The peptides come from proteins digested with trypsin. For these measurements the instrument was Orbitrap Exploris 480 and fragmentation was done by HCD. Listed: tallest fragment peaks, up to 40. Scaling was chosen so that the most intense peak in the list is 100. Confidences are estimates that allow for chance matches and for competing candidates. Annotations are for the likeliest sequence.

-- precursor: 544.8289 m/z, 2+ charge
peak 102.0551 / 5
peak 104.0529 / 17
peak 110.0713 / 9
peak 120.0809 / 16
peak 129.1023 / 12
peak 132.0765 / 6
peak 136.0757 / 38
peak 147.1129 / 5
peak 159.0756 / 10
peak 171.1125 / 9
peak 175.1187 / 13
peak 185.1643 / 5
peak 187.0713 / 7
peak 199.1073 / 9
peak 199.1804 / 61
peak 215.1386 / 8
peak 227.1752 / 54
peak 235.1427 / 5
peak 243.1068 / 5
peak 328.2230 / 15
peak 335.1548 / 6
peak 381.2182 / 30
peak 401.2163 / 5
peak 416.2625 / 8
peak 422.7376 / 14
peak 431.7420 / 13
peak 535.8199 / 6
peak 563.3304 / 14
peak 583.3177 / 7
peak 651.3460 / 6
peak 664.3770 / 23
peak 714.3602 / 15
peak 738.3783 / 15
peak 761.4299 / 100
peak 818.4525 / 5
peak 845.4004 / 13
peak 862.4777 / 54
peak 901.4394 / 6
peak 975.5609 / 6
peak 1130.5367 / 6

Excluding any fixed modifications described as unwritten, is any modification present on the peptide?
No, none to report.

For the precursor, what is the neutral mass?
It comes to 1087.643 Da, via (m/z − 1.00728) × 2.

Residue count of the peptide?
Number of residues: 9.

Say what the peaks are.
y1+ +R (175.12) | y3+ +IQ (416.26) | y4+ +F (563.33) | y5+ +T (664.38) | y6+ +P (761.43) | y6++ (381.22) | y7+ +T (862.48) | y7++ (431.74) | y8+ +L (975.56) | b2+ +LL (227.18) | b3+ +T (328.22) | y7-H2O++ (422.74) | a2+ (199.18) | precursor-H2O++ (535.82) | internal TP-CO (171.11) | internal TP (199.11) | internal LT (215.14) | imm(F) (120.08)

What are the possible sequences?
LLTPTFIQR (99%)
Probable second peptide in the scan: NQYVDGLMMDAHLK, 3+, precursor 545.59. Ions: y1+ (147.11) | b2+ (243.11) | y5+ (583.32) | y6+ (714.36) | y7+ (845.40) | y10+ (1130.54)